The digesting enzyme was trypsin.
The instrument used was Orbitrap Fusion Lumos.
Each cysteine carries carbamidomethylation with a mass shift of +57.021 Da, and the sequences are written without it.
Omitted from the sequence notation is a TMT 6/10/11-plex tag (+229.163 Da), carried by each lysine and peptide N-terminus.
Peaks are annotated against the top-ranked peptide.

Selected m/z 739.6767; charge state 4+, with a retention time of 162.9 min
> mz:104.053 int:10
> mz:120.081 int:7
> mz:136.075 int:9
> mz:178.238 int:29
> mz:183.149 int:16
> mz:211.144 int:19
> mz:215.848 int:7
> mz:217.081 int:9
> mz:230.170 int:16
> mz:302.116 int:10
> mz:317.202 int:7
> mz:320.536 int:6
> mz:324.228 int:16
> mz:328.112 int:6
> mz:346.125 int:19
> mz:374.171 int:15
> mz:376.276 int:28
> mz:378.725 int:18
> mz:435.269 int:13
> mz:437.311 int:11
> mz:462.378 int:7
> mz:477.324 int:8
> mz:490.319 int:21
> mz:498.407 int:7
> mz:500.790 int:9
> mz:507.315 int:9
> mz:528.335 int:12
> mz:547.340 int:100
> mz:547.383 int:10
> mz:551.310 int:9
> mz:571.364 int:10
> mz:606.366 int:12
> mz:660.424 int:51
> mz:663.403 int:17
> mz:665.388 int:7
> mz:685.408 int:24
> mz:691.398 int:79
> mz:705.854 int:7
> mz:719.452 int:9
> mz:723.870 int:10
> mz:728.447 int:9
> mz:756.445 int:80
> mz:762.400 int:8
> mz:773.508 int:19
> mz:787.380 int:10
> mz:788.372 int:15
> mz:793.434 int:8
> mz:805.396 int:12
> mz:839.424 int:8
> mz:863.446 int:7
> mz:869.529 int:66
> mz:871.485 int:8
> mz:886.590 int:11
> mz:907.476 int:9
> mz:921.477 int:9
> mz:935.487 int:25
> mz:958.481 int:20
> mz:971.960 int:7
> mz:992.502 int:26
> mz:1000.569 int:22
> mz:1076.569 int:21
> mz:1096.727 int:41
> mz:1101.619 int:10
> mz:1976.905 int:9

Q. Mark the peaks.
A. 104.053 imm. M; 183.149 int PI-CO; 211.144 int PI; 217.081 int TD; 230.170 whole tag; 324.228 int PIL; 328.112 int TDE-H2O; 346.125 int TDE; 376.276 y1+; 437.311 int PILI; 490.319 y2+; 547.340 y3+; 571.364 b3+; 660.424 y4+; 685.408 b4+; 728.447 a5+; 756.445 b5+; 773.508 y5+; 869.529 b6+; 886.590 y6+; 1000.569 b7+; 1096.727 y8+; 1101.619 b8+

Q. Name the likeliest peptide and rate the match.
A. VELNALMTDETISNVPILILGNK
Estimated confidence: 99%
Not ruled out: -
Probable second peptide in the scan: GWDAEIGIAPWQVMLFR/3 at m/z 740.06, with 435.269 y3+; 788.372 b5+; 793.434 y6+; 958.481 b7+; 1076.569 y8+